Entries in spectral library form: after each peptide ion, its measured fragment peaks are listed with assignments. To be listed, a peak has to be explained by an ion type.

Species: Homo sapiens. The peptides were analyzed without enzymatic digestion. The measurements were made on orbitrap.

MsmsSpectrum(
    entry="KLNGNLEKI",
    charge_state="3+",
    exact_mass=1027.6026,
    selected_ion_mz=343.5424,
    masses=np.array([84.082, 86.097, 87.056, 102.056, 132.103, 214.191, 242.187, 243.171, 260.198, 339.203, 356.232, 371.230, 389.240, 395.242, 413.250, 502.325, 509.283, 510.268, 527.295]),
    heights=np.array([7443, 10000, 2066, 832, 1104, 573, 1040, 671, 3351, 717, 689, 2910, 1765, 1065, 1037, 653, 818, 2160, 722]),
    label=["imm K-NH3", "imm L/I", "imm N", "imm E", "y1", "a2", "b2", "y2-NH3", "y2", "b3-NH3", "b3", "y3-H2O", "y3", "b4-H2O", "b4", "y4", "b5-H2O", "b5-NH3", "b5"]
)
Conf.: very high

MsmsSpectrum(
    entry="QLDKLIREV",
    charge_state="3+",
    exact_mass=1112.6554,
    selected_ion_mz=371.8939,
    masses=np.array([84.045, 84.081, 86.097, 118.087, 224.140, 339.166, 403.231, 467.263, 516.316, 581.332, 629.401, 996.589]),
    heights=np.array([1537, 4655, 10000, 1850, 1040, 959, 4332, 877, 8032, 1384, 4519, 1986]),
    label=["imm E-H2O", "imm K-NH3", "imm L/I", "y1", "b2-H2O", "b3-H2O", "y3", "b4-H2O", "y4", "b5-NH3", "y5", "b8"]
)
Conf.: very high

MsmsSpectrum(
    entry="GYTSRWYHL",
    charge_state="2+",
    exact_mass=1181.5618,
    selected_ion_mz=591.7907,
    masses=np.array([86.097, 110.072, 136.076, 193.098, 221.092, 251.150, 269.161, 481.745, 517.235, 526.240, 565.276, 582.781, 723.359, 751.357, 861.441, 886.421, 914.417, 945.465, 962.482, 1051.481]),
    heights=np.array([1339, 10000, 3508, 4336, 982, 700, 3447, 645, 434, 2074, 1605, 490, 572, 2192, 1242, 5444, 7422, 477, 3303, 424]),
    label=["imm L/I", "imm H", "imm Y", "a2", "b2", "y2-H2O", "y2", "y7++", "b8-H2O++", "b8++", "b5", "p-H2O++", "a6", "b6", "y6", "a7", "b7", "y7-NH3", "y7", "b8"]
)
Conf.: very high

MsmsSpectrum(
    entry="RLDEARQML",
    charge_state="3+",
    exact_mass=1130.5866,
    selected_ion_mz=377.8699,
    masses=np.array([86.097, 101.072, 102.056, 104.054, 132.102, 270.193, 385.220, 426.722, 514.264, 585.300, 713.406, 741.406, 841.466, 869.458, 972.505, 1000.501]),
    heights=np.array([3303, 282, 466, 1807, 1650, 355, 1427, 471, 718, 390, 571, 10000, 5386, 7905, 5469, 1191]),
    label=["imm L/I", "imm Q", "imm E", "imm M", "y1", "b2", "b3", "b7-NH3++", "b4", "b5", "a6", "b6", "a7", "b7", "a8", "b8"]
)
Conf.: very high